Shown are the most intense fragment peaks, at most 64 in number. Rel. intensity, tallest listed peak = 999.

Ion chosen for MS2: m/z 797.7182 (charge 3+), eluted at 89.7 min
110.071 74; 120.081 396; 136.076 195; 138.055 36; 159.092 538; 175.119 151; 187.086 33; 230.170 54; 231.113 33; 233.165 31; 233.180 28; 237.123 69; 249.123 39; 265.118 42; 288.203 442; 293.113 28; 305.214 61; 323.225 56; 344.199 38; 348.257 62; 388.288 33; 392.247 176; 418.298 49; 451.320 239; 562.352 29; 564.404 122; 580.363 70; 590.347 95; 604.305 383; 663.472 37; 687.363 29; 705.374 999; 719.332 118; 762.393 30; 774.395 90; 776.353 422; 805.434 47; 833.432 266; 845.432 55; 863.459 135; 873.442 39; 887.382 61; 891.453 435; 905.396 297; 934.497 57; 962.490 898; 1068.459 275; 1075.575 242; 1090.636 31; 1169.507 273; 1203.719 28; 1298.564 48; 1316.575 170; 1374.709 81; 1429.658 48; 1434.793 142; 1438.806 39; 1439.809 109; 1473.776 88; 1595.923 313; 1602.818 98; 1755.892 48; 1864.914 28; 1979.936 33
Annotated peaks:
- 175.119: y(1) +R
- 288.203: y(2) +I
- 604.305: y(5) +SND
- 719.332: y(6) +N(deam)
- 776.353: y(7) +G
- 905.396: y(8) +E
- 1068.459: y(9) +Y
- 1169.507: y(10) +T
- 1316.575: y(11) +F
- 1429.658: y(12) +L
- 392.247: b(1) +(tmtpro)-S
- 590.347: b(3) +PT
- 705.374: b(4) +D
- 891.453: b(5) +W
- 962.490: b(6) +A
- 1075.575: b(7) +L
- 887.382: y(8)-H2O
- 1298.564: y(11)-H2O
- 687.363: b(4)-H2O
- 873.442: b(5)-H2O
- 562.352: a(3)
- 863.459: a(5)
- 934.497: a(6)
- 231.113: FT-H2O internal
- 237.123: TY-CO internal
- 249.123: FT internal
- 265.118: TY internal
- 293.113: YE internal
- 120.081: imm F
- 136.076: imm Y
- 159.092: imm W
- 305.214: intact tag
Peptide: (tmtpro)-SPTDWALFTYEGN(deam)SNDIR (almost certain)
Modified residues: a TMTpro tag on the N-terminus and deamidation on N13
Calculated mass: 2390.1351 Da
Intensity explained: 74%
Species: Rattus norvegicus
Order not fixed by the main ion series: P2-T3, S14-D16

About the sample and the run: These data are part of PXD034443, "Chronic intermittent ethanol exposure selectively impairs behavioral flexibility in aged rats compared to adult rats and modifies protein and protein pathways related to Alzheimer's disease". Biological source: Rattus norvegicus. The sample: material: hippocampus; time: young adult (8 weeks old at start); tmt mix: ethanol gavage and water gavage rats; fraction: 23. The digestion used trypsin. Instrument: Q Exactive HF.